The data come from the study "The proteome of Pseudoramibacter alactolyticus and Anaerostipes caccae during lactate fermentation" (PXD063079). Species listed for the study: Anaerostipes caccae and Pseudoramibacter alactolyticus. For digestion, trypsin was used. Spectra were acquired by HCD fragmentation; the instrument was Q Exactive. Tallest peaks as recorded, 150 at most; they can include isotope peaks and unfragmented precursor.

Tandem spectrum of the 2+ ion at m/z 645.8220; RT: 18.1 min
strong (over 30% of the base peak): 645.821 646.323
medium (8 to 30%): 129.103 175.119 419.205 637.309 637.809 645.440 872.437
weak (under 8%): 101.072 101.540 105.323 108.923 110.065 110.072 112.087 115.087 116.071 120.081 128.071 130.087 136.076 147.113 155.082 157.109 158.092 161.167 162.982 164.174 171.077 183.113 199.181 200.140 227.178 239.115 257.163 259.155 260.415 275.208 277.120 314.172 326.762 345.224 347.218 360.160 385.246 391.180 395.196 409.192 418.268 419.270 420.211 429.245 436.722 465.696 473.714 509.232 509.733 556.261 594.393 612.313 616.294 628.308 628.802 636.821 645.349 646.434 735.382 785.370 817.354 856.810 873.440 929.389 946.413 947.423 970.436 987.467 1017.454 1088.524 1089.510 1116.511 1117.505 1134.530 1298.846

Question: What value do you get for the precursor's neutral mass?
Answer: In daltons, 1289.629, from (m/z − 1.00728) × 2.

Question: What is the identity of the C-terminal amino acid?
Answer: The residue is arginine (R).

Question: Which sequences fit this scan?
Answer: RFDHNFEAVR (99%)

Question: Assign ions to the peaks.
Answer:
imm(H) 110.072
imm(R-NH3) 112.087
imm(F) 120.081
y1-H2O 157.109
y1-NH3 158.092
y1 175.119
y2-NH3 257.163
FE internal 277.120
y3 345.224
b6(2+) 409.192
b3 419.205
b3 M+1 420.211
y7(2+) 436.722
b7(2+) 473.714
b8(2+) 509.232
b8(2+) M+1 509.733
b4 556.261
precursor-H2O(2+) 636.821
precursor-NH3(2+) 637.309
precursor-NH3(2+) M+1 637.809
precursor(2+) 645.821
precursor(2+) M+1 646.323
y6 735.382
y7 872.437
y7 M+1 873.440
b7-NH3 929.389
b7 946.413
b7 M+1 947.423
y8-NH3 970.436
y8 987.467
b8 1017.454
a9 1088.524
b9 1116.511
b9 M+1 1117.505
y9 1134.530

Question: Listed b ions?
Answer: b3, b4, b6, b7, b8 and b9.

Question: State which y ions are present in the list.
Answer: y1, y3, y6, y7, y8 and y9.